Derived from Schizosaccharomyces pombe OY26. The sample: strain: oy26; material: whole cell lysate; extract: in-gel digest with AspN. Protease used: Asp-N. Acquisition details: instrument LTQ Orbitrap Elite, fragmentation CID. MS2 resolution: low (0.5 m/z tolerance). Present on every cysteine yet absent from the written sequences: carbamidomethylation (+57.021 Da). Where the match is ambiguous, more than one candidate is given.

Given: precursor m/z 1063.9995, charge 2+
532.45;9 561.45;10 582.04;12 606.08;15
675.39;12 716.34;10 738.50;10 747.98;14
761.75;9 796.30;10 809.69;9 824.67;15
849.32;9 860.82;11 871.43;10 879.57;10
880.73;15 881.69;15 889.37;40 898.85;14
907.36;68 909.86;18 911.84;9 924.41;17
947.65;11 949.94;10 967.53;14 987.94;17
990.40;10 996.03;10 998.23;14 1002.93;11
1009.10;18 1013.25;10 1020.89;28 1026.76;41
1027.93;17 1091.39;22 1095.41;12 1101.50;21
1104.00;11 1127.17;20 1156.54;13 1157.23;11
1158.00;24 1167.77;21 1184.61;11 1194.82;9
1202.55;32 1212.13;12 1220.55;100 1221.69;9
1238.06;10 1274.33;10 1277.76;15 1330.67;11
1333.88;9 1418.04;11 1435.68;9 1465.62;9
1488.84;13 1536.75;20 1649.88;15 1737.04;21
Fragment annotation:
y10-18 871.43
y10 889.37
b9 907.36
b11 1091.39
y13 1220.55
y13 iso1 1221.69
y14-18 1330.67
y15 1435.68
b15 1465.62
y16 1536.75
y17 or b17 1649.88
ID: DSMSGLTSQPSFGAVLASVDGT, probability 90%
Modifications: none; Precursor error: +0.3 ppm; Intensity explained: 29%; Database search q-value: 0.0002